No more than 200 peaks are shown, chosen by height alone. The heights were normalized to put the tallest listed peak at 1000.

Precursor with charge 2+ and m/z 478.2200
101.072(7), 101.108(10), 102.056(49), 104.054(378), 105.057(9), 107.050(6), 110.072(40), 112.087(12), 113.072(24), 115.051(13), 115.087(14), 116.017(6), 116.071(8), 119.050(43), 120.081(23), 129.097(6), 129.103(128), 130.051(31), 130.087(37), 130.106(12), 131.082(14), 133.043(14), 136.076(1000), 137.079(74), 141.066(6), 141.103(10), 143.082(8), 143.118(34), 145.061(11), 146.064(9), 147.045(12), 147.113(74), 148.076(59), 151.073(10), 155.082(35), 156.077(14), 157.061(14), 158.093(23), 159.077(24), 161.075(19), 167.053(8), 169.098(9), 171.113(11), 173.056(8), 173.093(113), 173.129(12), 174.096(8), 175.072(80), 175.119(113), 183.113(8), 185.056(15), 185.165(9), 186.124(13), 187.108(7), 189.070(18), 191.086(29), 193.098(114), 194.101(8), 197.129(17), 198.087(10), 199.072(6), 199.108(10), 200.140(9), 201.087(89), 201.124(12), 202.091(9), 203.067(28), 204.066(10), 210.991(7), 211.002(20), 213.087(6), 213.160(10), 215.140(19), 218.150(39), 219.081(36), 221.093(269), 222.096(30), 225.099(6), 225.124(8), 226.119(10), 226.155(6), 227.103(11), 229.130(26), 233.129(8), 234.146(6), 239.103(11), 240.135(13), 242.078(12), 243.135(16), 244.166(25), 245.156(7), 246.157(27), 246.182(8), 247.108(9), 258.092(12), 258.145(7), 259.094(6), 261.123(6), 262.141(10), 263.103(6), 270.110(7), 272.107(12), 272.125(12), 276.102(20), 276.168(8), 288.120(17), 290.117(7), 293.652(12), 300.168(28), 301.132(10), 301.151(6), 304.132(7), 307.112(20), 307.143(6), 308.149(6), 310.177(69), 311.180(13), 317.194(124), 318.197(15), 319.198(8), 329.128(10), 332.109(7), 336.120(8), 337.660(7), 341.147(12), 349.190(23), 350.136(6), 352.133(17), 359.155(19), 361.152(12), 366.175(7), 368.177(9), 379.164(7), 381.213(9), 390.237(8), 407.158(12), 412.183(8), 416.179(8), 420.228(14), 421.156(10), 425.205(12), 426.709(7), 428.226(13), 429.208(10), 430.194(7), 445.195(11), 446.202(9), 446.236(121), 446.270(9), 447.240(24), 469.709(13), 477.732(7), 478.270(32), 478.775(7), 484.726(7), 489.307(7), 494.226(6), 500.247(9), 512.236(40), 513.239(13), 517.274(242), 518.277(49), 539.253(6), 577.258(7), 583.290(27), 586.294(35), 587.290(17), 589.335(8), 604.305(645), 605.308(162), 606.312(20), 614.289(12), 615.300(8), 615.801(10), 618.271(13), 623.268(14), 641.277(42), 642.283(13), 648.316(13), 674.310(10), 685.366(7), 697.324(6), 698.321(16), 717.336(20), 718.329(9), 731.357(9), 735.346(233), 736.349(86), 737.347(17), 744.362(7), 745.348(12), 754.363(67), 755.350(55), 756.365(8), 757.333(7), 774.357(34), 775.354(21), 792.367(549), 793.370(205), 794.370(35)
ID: YGMSAEAAR
Confidence: high
PTMs: none
Chemical formula: C39H62N12O14S
Calculated monoisotopic mass: 954.4229 Da
Precursor error: +2.6 ppm
Intensity explained: 71%
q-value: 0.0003
Source protein: Myophilin-like (LOC116290245, A0A6P8HDH6)
Cleavage: one end was not made by the enzyme
Order not fixed by the main ion series: none
Fragment matches: 102.06 Imm-E | 104.05 Imm-M | 105.06 Imm-M isotope | 112.09 Imm-R-NH3 | 115.09 internal AA-CO | 131.08 internal SA-CO | 136.08 Imm-Y | 137.08 Imm-Y isotope | 141.07 internal SA-H2O | 143.08 internal AA | 158.09 y1-NH3 | 159.08 internal SA | 161.08 internal GM-CO | 173.09 internal AE-CO | 174.10 internal AE-CO isotope | 175.12 y1 | 189.07 internal GM | 191.09 internal MS-CO | 193.10 a2 | 194.10 a2 isotope | 201.09 internal AE | 202.09 internal AE isotope | 219.08 internal MS | 221.09 b2 | 222.10 b2 isotope | 229.13 y2-NH3 | 246.16 y2 | 258.09 internal GMS-H2O | 270.11 internal SAE-H2O | 272.11 internal MSA-H2O | 272.13 internal AEA | 276.10 internal GMS | 288.12 internal SAE | 290.12 internal MSA | 293.65 y6-H2O 2+ | 300.17 y3-NH3 | 317.19 y3 | 318.20 y3 isotope | 352.13 b3 | 359.16 internal SAEA | 368.18 y7 2+ | 421.16 b4-H2O | 428.23 y4-H2O | 429.21 y4-NH3 | 446.24 y4 | 447.24 y4 isotope | 469.71 parent-NH3 2+ | 500.25 y5-NH3 | 517.27 y5 | 518.28 y5 isotope | 586.29 y6-H2O | 604.31 y6 | 605.31 y6 isotope | 606.31 y6 2nd isotope | 717.34 y7-H2O | 735.35 y7 | 736.35 y7 isotope | 737.35 y7 2nd isotope | 774.36 y8-H2O | 775.35 y8-H2O isotope | 792.37 y8 | 793.37 y8 isotope | 794.37 y8 2nd isotope

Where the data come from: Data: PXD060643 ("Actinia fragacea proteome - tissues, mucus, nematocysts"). Organism: Actinia fragacea. Proteolysis was carried out with trypsin. Instrument: Q Exactive HF; fragmentation: HCD.